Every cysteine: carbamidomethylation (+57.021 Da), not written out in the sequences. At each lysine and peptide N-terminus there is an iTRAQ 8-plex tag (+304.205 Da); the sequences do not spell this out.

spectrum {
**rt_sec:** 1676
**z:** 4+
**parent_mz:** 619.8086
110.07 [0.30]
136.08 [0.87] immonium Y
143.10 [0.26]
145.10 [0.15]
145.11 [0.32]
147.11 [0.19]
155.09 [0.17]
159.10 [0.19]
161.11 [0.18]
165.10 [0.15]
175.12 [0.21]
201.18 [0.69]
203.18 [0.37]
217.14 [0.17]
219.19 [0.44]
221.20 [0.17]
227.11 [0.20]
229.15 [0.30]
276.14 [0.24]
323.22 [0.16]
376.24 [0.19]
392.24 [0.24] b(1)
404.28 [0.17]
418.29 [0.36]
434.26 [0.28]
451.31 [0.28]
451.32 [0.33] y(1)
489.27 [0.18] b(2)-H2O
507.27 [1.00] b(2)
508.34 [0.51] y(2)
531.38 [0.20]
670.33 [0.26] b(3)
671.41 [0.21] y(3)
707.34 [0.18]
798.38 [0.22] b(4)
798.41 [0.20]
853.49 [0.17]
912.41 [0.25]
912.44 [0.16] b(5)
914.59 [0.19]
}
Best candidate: SDYQNVMIFQSSTYGK
Conf.: 0.99
Calculated monoisotopic mass: 2475.2565 Da
Mass error: -20.7 ppm
Explained intensity: 35%
Backbone bonds with an ion: 8 of 15

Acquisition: organism=Arachis hypogaea. Recorded for this sample: run type: fraction series; material: shell; extract: high-pH reversed-phase peptide fraction; itraq channels: mixed treatment conditions. The proteins had been digested by trypsin. Which instrument? TripleTOF 5600.